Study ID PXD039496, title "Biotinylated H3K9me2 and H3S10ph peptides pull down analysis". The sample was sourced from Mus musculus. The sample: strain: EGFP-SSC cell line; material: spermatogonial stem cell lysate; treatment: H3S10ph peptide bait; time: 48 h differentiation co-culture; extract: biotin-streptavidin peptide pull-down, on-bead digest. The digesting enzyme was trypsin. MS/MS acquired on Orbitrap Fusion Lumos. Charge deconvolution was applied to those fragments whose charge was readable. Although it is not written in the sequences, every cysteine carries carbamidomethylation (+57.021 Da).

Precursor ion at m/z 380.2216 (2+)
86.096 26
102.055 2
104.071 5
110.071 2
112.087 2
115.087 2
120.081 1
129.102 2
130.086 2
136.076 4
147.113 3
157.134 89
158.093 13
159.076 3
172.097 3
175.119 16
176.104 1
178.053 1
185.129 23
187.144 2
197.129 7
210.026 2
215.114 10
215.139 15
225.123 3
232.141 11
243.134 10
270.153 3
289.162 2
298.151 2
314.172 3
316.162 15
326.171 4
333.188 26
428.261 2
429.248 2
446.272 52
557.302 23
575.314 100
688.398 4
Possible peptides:
1) ALELTGR [0.99]
Mods: none | Calculated mass: 758.4287 Da | Protein: Putative helicase MOV-10 (Mov10, P23249) | Protein's organism: Mus musculus | Residues the ladder does not order: none
Assignments: 86.096 (immonium L/I), 102.055 (immonium E), 112.087 (immonium R-NH3), 157.134 (a2), 158.093 (y1-NH3), 159.076 (int TG), 175.119 (y1), 185.129 (b2), 187.144 (int LT-CO), 197.129 (int LT-H2O), 215.114 (y2-NH3), 215.139 (int LT), 225.123 (int LE-H2O), 232.141 (y2), 243.134 (int LE), 314.172 (b3), 316.162 (y3-NH3), 333.188 (y3), 428.261 (y4-H2O), 429.248 (y4-NH3), 446.272 (y4), 557.302 (y5-H2O), 575.314 (y5), 688.398 (y6)